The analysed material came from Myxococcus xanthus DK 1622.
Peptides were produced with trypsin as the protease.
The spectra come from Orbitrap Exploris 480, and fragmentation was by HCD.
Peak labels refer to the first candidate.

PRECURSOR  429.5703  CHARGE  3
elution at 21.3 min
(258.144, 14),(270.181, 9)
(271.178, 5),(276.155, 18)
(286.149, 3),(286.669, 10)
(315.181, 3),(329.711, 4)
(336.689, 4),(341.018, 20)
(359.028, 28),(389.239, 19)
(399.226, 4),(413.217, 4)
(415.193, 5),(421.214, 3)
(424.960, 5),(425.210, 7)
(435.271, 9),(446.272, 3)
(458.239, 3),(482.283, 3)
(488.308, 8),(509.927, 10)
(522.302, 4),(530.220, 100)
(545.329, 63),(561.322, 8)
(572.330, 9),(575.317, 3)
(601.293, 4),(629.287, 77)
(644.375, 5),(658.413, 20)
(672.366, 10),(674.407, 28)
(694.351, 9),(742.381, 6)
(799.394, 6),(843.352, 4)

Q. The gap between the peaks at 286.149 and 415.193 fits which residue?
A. Measured gap 129.044 versus residue mass 129.043: a match to glutamate (E).

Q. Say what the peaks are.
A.
- y2, 276.155
- y3, 389.239
- y4, 488.308
- y5, 545.329
- y6, 658.413
- y6++, 329.711
- b2, 286.149
- b3, 415.193
- b4, 530.220
- b5, 629.287
- b7, 799.394
- y2-H2O, 258.144
- a5, 601.293
- int VLG, 270.181
- int GVIE, 399.226

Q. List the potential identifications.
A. REEDVLGVIEK
Assignment confidence: 99%

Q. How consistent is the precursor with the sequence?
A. The expected m/z is 429.5699, making the error +1.0 ppm.